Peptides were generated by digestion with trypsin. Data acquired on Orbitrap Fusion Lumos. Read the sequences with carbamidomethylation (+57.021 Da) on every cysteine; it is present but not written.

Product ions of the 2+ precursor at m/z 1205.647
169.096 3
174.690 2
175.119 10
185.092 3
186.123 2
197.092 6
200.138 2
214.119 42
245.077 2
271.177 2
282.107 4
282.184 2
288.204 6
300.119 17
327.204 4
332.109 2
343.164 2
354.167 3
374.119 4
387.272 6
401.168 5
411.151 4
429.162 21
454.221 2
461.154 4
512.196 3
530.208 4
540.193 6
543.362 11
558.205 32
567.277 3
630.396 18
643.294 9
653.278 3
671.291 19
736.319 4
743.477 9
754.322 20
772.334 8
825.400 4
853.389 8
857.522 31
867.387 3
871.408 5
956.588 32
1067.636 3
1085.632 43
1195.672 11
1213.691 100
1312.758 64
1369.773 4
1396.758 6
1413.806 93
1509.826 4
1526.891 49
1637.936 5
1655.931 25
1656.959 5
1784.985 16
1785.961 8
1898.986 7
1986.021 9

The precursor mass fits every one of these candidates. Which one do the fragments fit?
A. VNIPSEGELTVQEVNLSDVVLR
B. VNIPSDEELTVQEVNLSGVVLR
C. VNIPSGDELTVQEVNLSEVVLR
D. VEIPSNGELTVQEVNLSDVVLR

B, namely VNIPSDEELTVQEVNLSGVVLR. Per candidate, the matched b and y ions number 5 for A, 17 for B, 5 for C and 3 for D.

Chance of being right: 99%
Peak labels: 1213.691 -> y11; 1413.806 -> y13; 1312.758 -> y12; 1526.891 -> y14; 1085.632 -> y10; 214.119 -> b2; 558.205 -> int(PSDEE); 956.588 -> y9; 857.522 -> y8; 1655.931 -> y15; 429.162 -> int(PSDE); 671.291 -> int(PSDEEL); 630.396 -> y6; 300.119 -> int(PSD); 1784.985 -> y16; 1195.672 -> y11-H2O; 543.362 -> y5; 175.119 -> y1; 743.477 -> y7; 197.092 -> b2-NH3; 288.204 -> y2; 387.272 -> y3; 1637.936 -> y15-H2O; 282.107 -> int(PSD-H2O); 374.119 -> int(DEE); 327.204 -> b3; 461.154 -> int(SDEE); 185.092 -> int(PS); 245.077 -> int(DE); 332.109 -> int(SDE); 186.123 -> a2; 271.177 -> y2-NH3; 343.164 -> int(EVN)